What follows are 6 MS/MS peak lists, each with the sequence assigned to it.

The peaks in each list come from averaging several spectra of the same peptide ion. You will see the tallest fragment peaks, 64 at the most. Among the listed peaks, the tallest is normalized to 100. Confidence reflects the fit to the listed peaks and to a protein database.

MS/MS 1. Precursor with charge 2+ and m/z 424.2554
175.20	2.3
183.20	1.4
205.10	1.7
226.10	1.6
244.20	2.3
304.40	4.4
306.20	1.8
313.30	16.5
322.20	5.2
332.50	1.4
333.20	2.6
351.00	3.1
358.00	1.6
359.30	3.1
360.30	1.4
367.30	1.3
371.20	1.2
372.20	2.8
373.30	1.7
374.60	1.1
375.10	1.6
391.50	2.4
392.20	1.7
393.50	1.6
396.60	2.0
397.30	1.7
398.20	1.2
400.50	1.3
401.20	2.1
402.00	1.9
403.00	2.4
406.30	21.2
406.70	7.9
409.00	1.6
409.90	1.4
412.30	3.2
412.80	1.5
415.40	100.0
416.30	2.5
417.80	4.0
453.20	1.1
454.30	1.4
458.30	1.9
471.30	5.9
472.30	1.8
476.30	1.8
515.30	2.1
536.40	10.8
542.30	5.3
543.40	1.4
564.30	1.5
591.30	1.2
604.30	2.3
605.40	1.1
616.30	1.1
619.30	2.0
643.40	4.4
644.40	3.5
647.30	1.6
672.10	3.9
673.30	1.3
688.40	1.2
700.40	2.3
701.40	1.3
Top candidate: FGTAVKPK, 0.99
Assignments:
175.20	2.3 [none]
183.20	1.4 [none]
205.10	1.7 [none]
226.10	1.6 [none]
244.20	2.3 [y2]
304.40	4.4 [none]
306.20	1.8 [none]
313.30	16.5 [y6-H2O++]
322.20	5.2 [y6++]
332.50	1.4 [none]
333.20	2.6 [none]
351.00	3.1 [none]
358.00	1.6 [none]
359.30	3.1 [none]
360.30	1.4 [none]
367.30	1.3 [none]
371.20	1.2 [none]
372.20	2.8 [y3]
373.30	1.7 [none]
374.60	1.1 [none]
375.10	1.6 [none]
391.50	2.4 [none]
392.20	1.7 [none]
393.50	1.6 [none]
396.60	2.0 [none]
397.30	1.7 [none]
398.20	1.2 [none]
400.50	1.3 [none]
401.20	2.1 [none]
402.00	1.9 [none]
403.00	2.4 [none]
406.30	21.2 [none]
406.70	7.9 [none]
409.00	1.6 [none]
409.90	1.4 [none]
412.30	3.2 [none]
412.80	1.5 [none]
415.40	100.0 [parent-H2O++]
416.30	2.5 [none]
417.80	4.0 [none]
453.20	1.1 [none]
454.30	1.4 [none]
458.30	1.9 [none]
471.30	5.9 [y4]
472.30	1.8 [y4 isotope]
476.30	1.8 [none]
515.30	2.1 [none]
536.40	10.8 [none]
542.30	5.3 [y5]
543.40	1.4 [y5 isotope]
564.30	1.5 [none]
591.30	1.2 [none]
604.30	2.3 [b6]
605.40	1.1 [b6 isotope]
616.30	1.1 [none]
619.30	2.0 [none]
643.40	4.4 [y6]
644.40	3.5 [none]
647.30	1.6 [none]
672.10	3.9 [none]
673.30	1.3 [none]
688.40	1.2 [none]
700.40	2.3 [y7]
701.40	1.3 [none]

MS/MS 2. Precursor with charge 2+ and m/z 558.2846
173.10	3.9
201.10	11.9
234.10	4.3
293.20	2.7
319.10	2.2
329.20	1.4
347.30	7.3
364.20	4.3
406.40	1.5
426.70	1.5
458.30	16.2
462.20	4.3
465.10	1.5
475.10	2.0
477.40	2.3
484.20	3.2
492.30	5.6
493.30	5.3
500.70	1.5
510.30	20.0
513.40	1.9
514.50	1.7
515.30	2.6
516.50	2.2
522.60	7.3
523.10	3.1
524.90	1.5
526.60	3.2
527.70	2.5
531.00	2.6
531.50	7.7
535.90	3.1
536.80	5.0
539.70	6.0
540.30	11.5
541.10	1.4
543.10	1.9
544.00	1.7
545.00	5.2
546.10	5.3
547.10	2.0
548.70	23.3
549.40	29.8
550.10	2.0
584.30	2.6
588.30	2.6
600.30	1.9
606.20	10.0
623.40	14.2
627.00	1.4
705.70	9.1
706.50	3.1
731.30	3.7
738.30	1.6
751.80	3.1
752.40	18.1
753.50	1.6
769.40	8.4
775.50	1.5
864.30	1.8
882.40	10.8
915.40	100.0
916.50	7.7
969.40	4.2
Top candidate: AEYELYLSK, 0.99
Assignments:
173.10	3.9 [a2]
201.10	11.9 [b2]
234.10	4.3 [y2]
293.20	2.7 [none]
319.10	2.2 [none]
329.20	1.4 [none]
347.30	7.3 [y3]
364.20	4.3 [b3]
406.40	1.5 [none]
426.70	1.5 [none]
458.30	16.2 [y7++]
462.20	4.3 [none]
465.10	1.5 [none]
475.10	2.0 [b4-H2O]
477.40	2.3 [none]
484.20	3.2 [none]
492.30	5.6 [y4-H2O]
493.30	5.3 [none]
500.70	1.5 [none]
510.30	20.0 [y4]
513.40	1.9 [none]
514.50	1.7 [none]
515.30	2.6 [none]
516.50	2.2 [none]
522.60	7.3 [none]
523.10	3.1 [none]
524.90	1.5 [none]
526.60	3.2 [none]
527.70	2.5 [none]
531.00	2.6 [none]
531.50	7.7 [none]
535.90	3.1 [none]
536.80	5.0 [none]
539.70	6.0 [none]
540.30	11.5 [none]
541.10	1.4 [none]
543.10	1.9 [none]
544.00	1.7 [none]
545.00	5.2 [none]
546.10	5.3 [none]
547.10	2.0 [none]
548.70	23.3 [none]
549.40	29.8 [parent-H2O++]
550.10	2.0 [none]
584.30	2.6 [none]
588.30	2.6 [b5-H2O]
600.30	1.9 [none]
606.20	10.0 [b5]
623.40	14.2 [y5]
627.00	1.4 [none]
705.70	9.1 [none]
706.50	3.1 [none]
731.30	3.7 [none]
738.30	1.6 [none]
751.80	3.1 [none]
752.40	18.1 [y6]
753.50	1.6 [y6 isotope]
769.40	8.4 [b6]
775.50	1.5 [none]
864.30	1.8 [none]
882.40	10.8 [b7]
915.40	100.0 [y7]
916.50	7.7 [y7 isotope]
969.40	4.2 [b8]

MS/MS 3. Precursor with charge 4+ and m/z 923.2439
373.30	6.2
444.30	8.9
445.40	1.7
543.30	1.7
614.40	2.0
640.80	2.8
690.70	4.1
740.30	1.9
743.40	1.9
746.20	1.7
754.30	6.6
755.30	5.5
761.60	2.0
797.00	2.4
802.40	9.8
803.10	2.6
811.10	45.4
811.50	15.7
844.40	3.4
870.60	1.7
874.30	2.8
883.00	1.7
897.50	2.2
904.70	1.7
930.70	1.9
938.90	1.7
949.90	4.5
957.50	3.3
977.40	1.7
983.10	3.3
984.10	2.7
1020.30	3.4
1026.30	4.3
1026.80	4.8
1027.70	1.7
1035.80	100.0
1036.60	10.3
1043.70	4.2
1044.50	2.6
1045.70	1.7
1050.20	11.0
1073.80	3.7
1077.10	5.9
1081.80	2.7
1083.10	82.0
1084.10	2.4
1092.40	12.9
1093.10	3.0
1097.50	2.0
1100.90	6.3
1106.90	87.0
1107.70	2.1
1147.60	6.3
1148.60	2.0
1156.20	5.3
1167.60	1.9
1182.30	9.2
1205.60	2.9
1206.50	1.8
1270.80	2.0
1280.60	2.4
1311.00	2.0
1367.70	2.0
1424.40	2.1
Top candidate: GFNEDPTVHGIIVQLPLPAHINEQIITEAVAPEK, 0.99
Assignments:
373.30	6.2 [y3]
444.30	8.9 [y4]
445.40	1.7 [y4 isotope]
543.30	1.7 [none]
614.40	2.0 [none]
640.80	2.8 [none]
690.70	4.1 [none]
740.30	1.9 [none]
743.40	1.9 [none]
746.20	1.7 [none]
754.30	6.6 [none]
755.30	5.5 [none]
761.60	2.0 [none]
797.00	2.4 [none]
802.40	9.8 [none]
803.10	2.6 [none]
811.10	45.4 [b15++]
811.50	15.7 [none]
844.40	3.4 [y8]
870.60	1.7 [none]
874.30	2.8 [none]
883.00	1.7 [none]
897.50	2.2 [none]
904.70	1.7 [none]
930.70	1.9 [none]
938.90	1.7 [none]
949.90	4.5 [none]
957.50	3.3 [y9]
977.40	1.7 [none]
983.10	3.3 [none]
984.10	2.7 [none]
1020.30	3.4 [none]
1026.30	4.3 [none]
1026.80	4.8 [none]
1027.70	1.7 [none]
1035.80	100.0 [y19++]
1036.60	10.3 [none]
1043.70	4.2 [none]
1044.50	2.6 [none]
1045.70	1.7 [none]
1050.20	11.0 [b29+++]
1073.80	3.7 [none]
1077.10	5.9 [none]
1081.80	2.7 [none]
1083.10	82.0 [b30+++ or y20-H2O++]
1084.10	2.4 [none]
1092.40	12.9 [y20++]
1093.10	3.0 [none]
1097.50	2.0 [none]
1100.90	6.3 [none]
1106.90	87.0 [b31+++]
1107.70	2.1 [none]
1147.60	6.3 [none]
1148.60	2.0 [none]
1156.20	5.3 [y21++]
1167.60	1.9 [none]
1182.30	9.2 [b22++ or b33+++]
1205.60	2.9 [none]
1206.50	1.8 [none]
1270.80	2.0 [none]
1280.60	2.4 [b12]
1311.00	2.0 [none]
1367.70	2.0 [none]
1424.40	2.1 [none]

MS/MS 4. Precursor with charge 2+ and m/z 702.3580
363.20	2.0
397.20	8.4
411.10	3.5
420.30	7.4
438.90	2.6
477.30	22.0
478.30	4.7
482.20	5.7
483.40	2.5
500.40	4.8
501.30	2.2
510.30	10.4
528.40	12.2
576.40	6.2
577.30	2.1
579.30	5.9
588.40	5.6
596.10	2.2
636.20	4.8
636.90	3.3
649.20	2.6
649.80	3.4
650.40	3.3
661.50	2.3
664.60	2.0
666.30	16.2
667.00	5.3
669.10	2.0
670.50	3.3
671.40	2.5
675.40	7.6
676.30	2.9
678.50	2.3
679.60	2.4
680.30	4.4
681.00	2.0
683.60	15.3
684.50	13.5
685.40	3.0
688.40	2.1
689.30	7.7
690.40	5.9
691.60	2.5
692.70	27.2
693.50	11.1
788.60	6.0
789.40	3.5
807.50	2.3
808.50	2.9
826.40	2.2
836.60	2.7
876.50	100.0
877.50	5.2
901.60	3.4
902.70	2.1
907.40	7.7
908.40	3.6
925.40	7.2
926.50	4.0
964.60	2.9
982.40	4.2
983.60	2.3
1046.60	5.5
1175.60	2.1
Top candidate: EVEGLPISGDM[+15.9949]IK, 0.90
Assignments:
363.20	2.0 [none]
397.20	8.4 [b4-H2O]
411.10	3.5 [none]
420.30	7.4 [none]
438.90	2.6 [none]
477.30	22.0 [none]
478.30	4.7 [none]
482.20	5.7 [none]
483.40	2.5 [none]
500.40	4.8 [a5]
501.30	2.2 [none]
510.30	10.4 [b5-H2O]
528.40	12.2 [b5]
576.40	6.2 [none]
577.30	2.1 [none]
579.30	5.9 [y5]
588.40	5.6 [none]
596.10	2.2 [none]
636.20	4.8 [none]
636.90	3.3 [none]
649.20	2.6 [none]
649.80	3.4 [none]
650.40	3.3 [none]
661.50	2.3 [none]
664.60	2.0 [none]
666.30	16.2 [y6]
667.00	5.3 [none]
669.10	2.0 [none]
670.50	3.3 [none]
671.40	2.5 [none]
675.40	7.6 [none]
676.30	2.9 [none]
678.50	2.3 [none]
679.60	2.4 [none]
680.30	4.4 [none]
681.00	2.0 [none]
683.60	15.3 [none]
684.50	13.5 [none]
685.40	3.0 [none]
688.40	2.1 [none]
689.30	7.7 [none]
690.40	5.9 [none]
691.60	2.5 [none]
692.70	27.2 [none]
693.50	11.1 [none]
788.60	6.0 [none]
789.40	3.5 [none]
807.50	2.3 [b8-H2O]
808.50	2.9 [none]
826.40	2.2 [none]
836.60	2.7 [none]
876.50	100.0 [y8]
877.50	5.2 [y8 isotope]
901.60	3.4 [none]
902.70	2.1 [none]
907.40	7.7 [none]
908.40	3.6 [none]
925.40	7.2 [none]
926.50	4.0 [none]
964.60	2.9 [none]
982.40	4.2 [none]
983.60	2.3 [none]
1046.60	5.5 [y10]
1175.60	2.1 [y11]

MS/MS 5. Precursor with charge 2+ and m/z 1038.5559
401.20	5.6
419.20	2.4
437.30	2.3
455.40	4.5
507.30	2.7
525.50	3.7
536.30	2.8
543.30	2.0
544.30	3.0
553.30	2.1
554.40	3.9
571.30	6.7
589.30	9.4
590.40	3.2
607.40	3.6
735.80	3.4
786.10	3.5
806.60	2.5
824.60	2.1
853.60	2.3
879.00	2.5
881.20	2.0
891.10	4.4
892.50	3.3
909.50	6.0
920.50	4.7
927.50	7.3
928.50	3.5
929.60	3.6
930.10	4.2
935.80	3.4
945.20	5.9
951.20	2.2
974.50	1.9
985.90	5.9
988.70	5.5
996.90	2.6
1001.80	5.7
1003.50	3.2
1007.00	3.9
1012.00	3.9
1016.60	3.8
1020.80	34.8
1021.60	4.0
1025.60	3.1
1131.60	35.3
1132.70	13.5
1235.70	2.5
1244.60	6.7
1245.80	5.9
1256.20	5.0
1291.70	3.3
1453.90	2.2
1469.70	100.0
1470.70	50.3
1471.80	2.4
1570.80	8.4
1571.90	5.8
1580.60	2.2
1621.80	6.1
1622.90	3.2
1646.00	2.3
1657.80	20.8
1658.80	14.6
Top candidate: AM[+15.9949]TVSTPQLPVEYVINGIK, 0.99
Assignments:
401.20	5.6 [b4-H2O]
419.20	2.4 [b4]
437.30	2.3 [none]
455.40	4.5 [none]
507.30	2.7 [none]
525.50	3.7 [none]
536.30	2.8 [none]
543.30	2.0 [none]
544.30	3.0 [y5]
553.30	2.1 [none]
554.40	3.9 [none]
571.30	6.7 [none]
589.30	9.4 [b6-H2O]
590.40	3.2 [b6-H2O isotope]
607.40	3.6 [none]
735.80	3.4 [none]
786.10	3.5 [none]
806.60	2.5 [none]
824.60	2.1 [none]
853.60	2.3 [none]
879.00	2.5 [y16++]
881.20	2.0 [none]
891.10	4.4 [none]
892.50	3.3 [none]
909.50	6.0 [none]
920.50	4.7 [none]
927.50	7.3 [b9-H2O]
928.50	3.5 [b9-H2O isotope]
929.60	3.6 [y17++]
930.10	4.2 [none]
935.80	3.4 [none]
945.20	5.9 [none]
951.20	2.2 [none]
974.50	1.9 [none]
985.90	5.9 [none]
988.70	5.5 [none]
996.90	2.6 [none]
1001.80	5.7 [none]
1003.50	3.2 [none]
1007.00	3.9 [none]
1012.00	3.9 [none]
1016.60	3.8 [none]
1020.80	34.8 [none]
1021.60	4.0 [none]
1025.60	3.1 [none]
1131.60	35.3 [y10]
1132.70	13.5 [y10 isotope]
1235.70	2.5 [none]
1244.60	6.7 [y11]
1245.80	5.9 [none]
1256.20	5.0 [none]
1291.70	3.3 [none]
1453.90	2.2 [none]
1469.70	100.0 [y13]
1470.70	50.3 [y13 isotope]
1471.80	2.4 [none]
1570.80	8.4 [y14]
1571.90	5.8 [y14 isotope]
1580.60	2.2 [none]
1621.80	6.1 [none]
1622.90	3.2 [none]
1646.00	2.3 [none]
1657.80	20.8 [y15]
1658.80	14.6 [y15 isotope]

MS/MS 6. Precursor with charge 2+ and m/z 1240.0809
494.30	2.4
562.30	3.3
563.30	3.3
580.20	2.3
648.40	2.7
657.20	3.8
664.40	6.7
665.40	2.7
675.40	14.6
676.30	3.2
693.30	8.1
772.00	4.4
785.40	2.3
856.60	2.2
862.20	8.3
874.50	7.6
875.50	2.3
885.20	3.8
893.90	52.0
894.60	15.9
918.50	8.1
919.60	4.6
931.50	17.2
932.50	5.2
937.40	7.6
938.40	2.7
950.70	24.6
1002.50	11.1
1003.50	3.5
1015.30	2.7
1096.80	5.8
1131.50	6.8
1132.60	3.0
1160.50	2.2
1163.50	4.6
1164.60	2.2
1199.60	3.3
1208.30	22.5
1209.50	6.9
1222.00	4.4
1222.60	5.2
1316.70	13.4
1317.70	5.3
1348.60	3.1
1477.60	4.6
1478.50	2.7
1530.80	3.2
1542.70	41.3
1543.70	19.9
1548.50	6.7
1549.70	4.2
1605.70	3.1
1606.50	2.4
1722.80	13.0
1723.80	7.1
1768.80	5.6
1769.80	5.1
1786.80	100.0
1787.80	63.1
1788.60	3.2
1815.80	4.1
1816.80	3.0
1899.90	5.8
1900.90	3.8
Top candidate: GTEYEIPM[+15.9949]PEGQEAGPITSEISK, 0.99
Assignments:
494.30	2.4 [none]
562.30	3.3 [b5-H2O]
563.30	3.3 [y5]
580.20	2.3 [b5]
648.40	2.7 [none]
657.20	3.8 [none]
664.40	6.7 [y6]
665.40	2.7 [none]
675.40	14.6 [b6-H2O]
676.30	3.2 [none]
693.30	8.1 [b6]
772.00	4.4 [y15++]
785.40	2.3 [none]
856.60	2.2 [none]
862.20	8.3 [none]
874.50	7.6 [y8]
875.50	2.3 [y8 isotope]
885.20	3.8 [none]
893.90	52.0 [y17++]
894.60	15.9 [none]
918.50	8.1 [none]
919.60	4.6 [none]
931.50	17.2 [y9]
932.50	5.2 [y9 isotope]
937.40	7.6 [b8]
938.40	2.7 [b8 isotope]
950.70	24.6 [y18++]
1002.50	11.1 [y10]
1003.50	3.5 [y10 isotope]
1015.30	2.7 [none]
1096.80	5.8 [none]
1131.50	6.8 [y11]
1132.60	3.0 [y11 isotope]
1160.50	2.2 [none]
1163.50	4.6 [b10]
1164.60	2.2 [b10 isotope]
1199.60	3.3 [none]
1208.30	22.5 [none]
1209.50	6.9 [none]
1222.00	4.4 [none]
1222.60	5.2 [none]
1316.70	13.4 [y13]
1317.70	5.3 [y13 isotope]
1348.60	3.1 [b12]
1477.60	4.6 [b13]
1478.50	2.7 [b13 isotope]
1530.80	3.2 [none]
1542.70	41.3 [y15]
1543.70	19.9 [y15 isotope]
1548.50	6.7 [b14]
1549.70	4.2 [b14 isotope]
1605.70	3.1 [b15]
1606.50	2.4 [b15 isotope]
1722.80	13.0 [none]
1723.80	7.1 [none]
1768.80	5.6 [y17-H2O]
1769.80	5.1 [none]
1786.80	100.0 [y17]
1787.80	63.1 [y17 isotope]
1788.60	3.2 [none]
1815.80	4.1 [b17]
1816.80	3.0 [b17 isotope]
1899.90	5.8 [none]
1900.90	3.8 [none]

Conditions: Organism(s): Schizosaccharomyces pombe. Fragmentation technique: CID. Expect fragment mass errors of up to 0.5 m/z.